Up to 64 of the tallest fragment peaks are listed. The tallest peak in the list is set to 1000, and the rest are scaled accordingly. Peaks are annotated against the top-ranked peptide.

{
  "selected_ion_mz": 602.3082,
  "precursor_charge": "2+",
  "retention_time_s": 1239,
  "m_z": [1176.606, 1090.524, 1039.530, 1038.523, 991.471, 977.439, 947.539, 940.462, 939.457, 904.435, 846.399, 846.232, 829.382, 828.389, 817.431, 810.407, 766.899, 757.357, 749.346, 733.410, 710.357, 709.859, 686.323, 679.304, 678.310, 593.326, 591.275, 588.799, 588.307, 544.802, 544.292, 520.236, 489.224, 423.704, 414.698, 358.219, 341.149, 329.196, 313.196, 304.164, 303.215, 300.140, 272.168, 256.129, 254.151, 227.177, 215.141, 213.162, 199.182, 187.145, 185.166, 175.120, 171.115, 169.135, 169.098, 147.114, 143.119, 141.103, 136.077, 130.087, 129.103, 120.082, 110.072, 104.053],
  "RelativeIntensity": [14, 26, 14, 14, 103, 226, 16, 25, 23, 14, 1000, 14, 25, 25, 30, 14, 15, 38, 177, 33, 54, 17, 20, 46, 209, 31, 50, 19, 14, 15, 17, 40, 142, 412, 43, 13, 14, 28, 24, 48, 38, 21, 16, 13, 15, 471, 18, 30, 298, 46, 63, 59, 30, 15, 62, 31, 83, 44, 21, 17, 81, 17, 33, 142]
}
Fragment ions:
y1 +R 175.12
y2 +E 304.16
y4 +SE 520.24
y5 +A 591.28
y6 +S 678.31
y7 +A 749.35
y8 +P 846.40
y8++ 423.70
y9 +M 977.44
y9++ 489.22
y10 +L 1090.52
b2 +LL 227.18
b3 +M 358.22
y8-H2O 828.39
y8-H2O++ 414.70
a2 199.18
int. PA-CO 141.10
int. PA 169.10
int. PAS 256.13
int. MPA 300.14
Imm-M 104.05
Call: LLMPASASEER 0.99
Calculated mass: 1202.5965 Da | Precursor error: +4.4 ppm | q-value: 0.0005 | From protein: cysteine synthase (C3Y92_06805, A0A4P6HZV0) | Measured neutral mass: 1202.602 Da | Order not fixed by the main ion series: S8-E9

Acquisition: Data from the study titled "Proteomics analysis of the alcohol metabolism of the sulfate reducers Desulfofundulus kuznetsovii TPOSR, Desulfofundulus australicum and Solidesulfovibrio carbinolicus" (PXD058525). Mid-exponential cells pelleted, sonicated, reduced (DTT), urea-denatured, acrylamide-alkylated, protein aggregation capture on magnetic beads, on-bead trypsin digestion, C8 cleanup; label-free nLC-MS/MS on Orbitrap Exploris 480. Recorded for this sample: material: cells; genotype: wild type; treatment: electron donor: methanol; dose: 20 mM; medium: sulfate basal medium with cobalt and vitamin B12; time: mid-exponential phase. The digestion used trypsin. Instrument: Orbitrap Exploris 480, HCD.